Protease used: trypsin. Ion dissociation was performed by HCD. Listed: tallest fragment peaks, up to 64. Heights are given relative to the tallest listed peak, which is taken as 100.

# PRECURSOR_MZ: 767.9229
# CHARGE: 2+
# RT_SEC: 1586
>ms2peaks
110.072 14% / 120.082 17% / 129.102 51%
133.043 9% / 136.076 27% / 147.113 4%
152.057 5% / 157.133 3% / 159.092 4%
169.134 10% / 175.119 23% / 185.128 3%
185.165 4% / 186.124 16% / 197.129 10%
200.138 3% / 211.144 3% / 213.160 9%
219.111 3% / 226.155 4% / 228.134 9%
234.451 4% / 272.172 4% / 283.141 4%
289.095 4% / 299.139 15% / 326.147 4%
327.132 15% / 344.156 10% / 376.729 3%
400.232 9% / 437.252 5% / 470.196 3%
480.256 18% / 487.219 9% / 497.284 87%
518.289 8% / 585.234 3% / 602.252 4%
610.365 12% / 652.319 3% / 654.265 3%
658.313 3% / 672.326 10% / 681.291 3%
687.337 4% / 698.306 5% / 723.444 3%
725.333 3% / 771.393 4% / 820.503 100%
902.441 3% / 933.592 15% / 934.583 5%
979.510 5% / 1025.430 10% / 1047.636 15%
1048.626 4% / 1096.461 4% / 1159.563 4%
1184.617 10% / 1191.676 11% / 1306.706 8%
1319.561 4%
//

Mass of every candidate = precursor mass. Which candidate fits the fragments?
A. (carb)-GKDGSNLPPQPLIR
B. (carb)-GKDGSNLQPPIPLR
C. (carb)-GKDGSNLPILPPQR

Answer: C, (carb)-GKDGSNLPILPPQR. b and y ions with a match: 9 for A, 8 for B and 12 for C.

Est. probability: 99%
Labelled peaks: y1 = 175.119; int. NL-28 = 200.138; int. LP = 211.144; int. NL = 228.134; b3-18 = 326.147; b3-17 = 327.132; b3 = 344.156; y3 = 400.232; b5-18 = 470.196; y4-17 = 480.256; y4 = 497.284; b6-17 = 585.234; b6 = 602.252; y5 = 610.365; b7-17 = 698.306; y6 = 723.444; y7 = 820.503; y8 = 933.592; y9 = 1047.636; y11 = 1191.676; y12 = 1306.706